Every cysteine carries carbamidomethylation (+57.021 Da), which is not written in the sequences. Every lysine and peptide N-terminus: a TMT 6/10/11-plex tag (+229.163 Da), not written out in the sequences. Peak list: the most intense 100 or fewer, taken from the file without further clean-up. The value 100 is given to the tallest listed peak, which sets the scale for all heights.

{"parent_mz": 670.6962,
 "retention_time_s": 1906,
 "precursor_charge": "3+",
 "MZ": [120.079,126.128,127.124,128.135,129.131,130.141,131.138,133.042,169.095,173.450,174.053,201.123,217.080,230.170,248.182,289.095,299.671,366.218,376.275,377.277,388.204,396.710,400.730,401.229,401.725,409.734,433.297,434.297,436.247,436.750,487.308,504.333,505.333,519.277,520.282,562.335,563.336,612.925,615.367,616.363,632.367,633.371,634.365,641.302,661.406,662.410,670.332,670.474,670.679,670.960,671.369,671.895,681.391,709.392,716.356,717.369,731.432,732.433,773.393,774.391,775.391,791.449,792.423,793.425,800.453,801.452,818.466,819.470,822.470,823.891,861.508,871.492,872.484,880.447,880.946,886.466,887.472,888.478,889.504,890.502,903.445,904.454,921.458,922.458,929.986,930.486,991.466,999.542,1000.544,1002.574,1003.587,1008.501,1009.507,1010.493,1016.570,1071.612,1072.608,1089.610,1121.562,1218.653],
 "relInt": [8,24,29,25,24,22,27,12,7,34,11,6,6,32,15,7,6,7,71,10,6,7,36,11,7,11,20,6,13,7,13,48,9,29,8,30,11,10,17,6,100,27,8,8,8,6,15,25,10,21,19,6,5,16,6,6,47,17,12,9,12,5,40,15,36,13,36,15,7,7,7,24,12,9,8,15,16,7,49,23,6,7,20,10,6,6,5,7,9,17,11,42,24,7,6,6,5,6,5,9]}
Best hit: MSALVSALSECQQK
ID confidence: near certain, 99%
Alternative assignments: none in contention
Molecular formula: C79[13C]8H150N20[15N]2O27S2; Bonds covered: 10 of 13; Precursor neutral mass: 2009.067 Da
Interpreted peaks: 126.128 -> reporter | 127.124 -> reporter | 128.135 -> reporter | 129.131 -> reporter | 130.141 -> reporter | 131.138 -> reporter | 133.042 -> Imm-C(cam) | 201.123 -> internal-LS | 217.080 -> internal-SE | 230.170 -> whole tag | 289.095 -> internal-CQ | 376.275 -> y1 | 377.277 -> y1 isotope | 388.204 -> y4-NH3²⁺ | 396.710 -> y4²⁺ | 487.308 -> y2-NH3 | 504.333 -> y2 | 505.333 -> y2 isotope | 519.277 -> b3 | 520.282 -> b3 isotope | 615.367 -> y3-NH3 | 632.367 -> b4 | 633.371 -> b4 isotope | 731.432 -> b5 | 732.433 -> b5 isotope | 775.391 -> y4-NH3 | 792.423 -> y4 | 793.425 -> y4 isotope | 800.453 -> b6-H2O | 801.452 -> b6-H2O isotope | 818.466 -> b6 | 819.470 -> b6 isotope | 861.508 -> a7 | 871.492 -> b7-H2O | 889.504 -> b7 | 890.502 -> b7 isotope | 903.445 -> y5-H2O | 904.454 -> y5-NH3 | 921.458 -> y5 | 922.458 -> y5 isotope | 991.466 -> y6-NH3 | 1002.574 -> b8 | 1008.501 -> y6 | 1009.507 -> y6 isotope | 1071.612 -> b9-H2O | 1072.608 -> b9-H2O isotope | 1089.610 -> b9 | 1121.562 -> y7 | 1218.653 -> b10

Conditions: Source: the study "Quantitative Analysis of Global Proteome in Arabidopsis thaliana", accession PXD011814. The sample was prepared from Arabidopsis thaliana. Sample conditions: material: seedling. Enzyme used for proteolysis: trypsin. Acquisition: HCD on Q Exactive.